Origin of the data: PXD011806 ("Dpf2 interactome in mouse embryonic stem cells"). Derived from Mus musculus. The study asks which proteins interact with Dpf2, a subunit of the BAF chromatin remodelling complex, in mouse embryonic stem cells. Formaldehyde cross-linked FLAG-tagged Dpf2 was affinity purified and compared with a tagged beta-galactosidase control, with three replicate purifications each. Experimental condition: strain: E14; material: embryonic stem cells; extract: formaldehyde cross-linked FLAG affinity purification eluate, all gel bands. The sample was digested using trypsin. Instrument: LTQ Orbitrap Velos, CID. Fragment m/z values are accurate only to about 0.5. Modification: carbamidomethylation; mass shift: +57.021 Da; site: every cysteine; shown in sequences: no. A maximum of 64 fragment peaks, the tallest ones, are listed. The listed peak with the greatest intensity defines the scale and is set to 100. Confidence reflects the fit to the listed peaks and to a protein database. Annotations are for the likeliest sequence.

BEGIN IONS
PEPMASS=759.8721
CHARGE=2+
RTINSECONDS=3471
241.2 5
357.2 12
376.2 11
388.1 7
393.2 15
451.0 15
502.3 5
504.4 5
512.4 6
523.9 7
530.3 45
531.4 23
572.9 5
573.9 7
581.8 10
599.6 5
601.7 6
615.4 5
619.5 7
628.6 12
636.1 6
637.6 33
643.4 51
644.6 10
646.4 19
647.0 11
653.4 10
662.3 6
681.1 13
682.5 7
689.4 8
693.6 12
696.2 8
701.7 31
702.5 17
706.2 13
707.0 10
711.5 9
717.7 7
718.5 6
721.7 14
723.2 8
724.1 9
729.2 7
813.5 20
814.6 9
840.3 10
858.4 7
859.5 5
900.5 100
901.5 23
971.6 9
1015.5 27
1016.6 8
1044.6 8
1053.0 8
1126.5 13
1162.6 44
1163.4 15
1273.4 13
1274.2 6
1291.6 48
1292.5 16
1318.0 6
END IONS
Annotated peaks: 393.2 [y2 +W[Dioxidation]R] | 530.3 [y3 +H] | 643.4 [y4 +L] | 813.5 [y6 +GL] | 900.5 [y7 +S] | 451.0 [y7^2] | 1015.5 [y8 +D] | 1162.6 [y9 +F] | 581.8 [y9^2] | 1291.6 [y10 +E] | 646.4 [y10^2] | 357.2 [b3 +VQE] | 504.4 [b4 +F] | 706.2 [b6 +DS] | 1126.5 [b10] | 376.2 [y2-17] | 572.9 [y9-18^2] | 637.6 [y10-18^2] | 689.4 [b6-17] | 858.4 [b8-18] | 814.6 [y6 isotope] | 901.5 [y7 isotope] | 1016.6 [y8 isotope] | 1163.4 [y9 isotope] | 1292.5 [y10 isotope]
ID: VQEFDSGLLHW[Dioxidation]R
Confidence: 0.90
PTMs: dioxidation on W11 | Calculated monoisotopic mass: 1517.7263 Da | Precursor mass error: +2.2 ppm | Intensity explained: 61% | Backbone bonds with an ion: 8 of 11 | Protein match: AT-rich interactive domain-containing protein 1A (Arid1a, A2BH40) | Measured neutral mass: 1517.730 Da | Order taken from the database: V1-Q2, G7-L8, W11-R12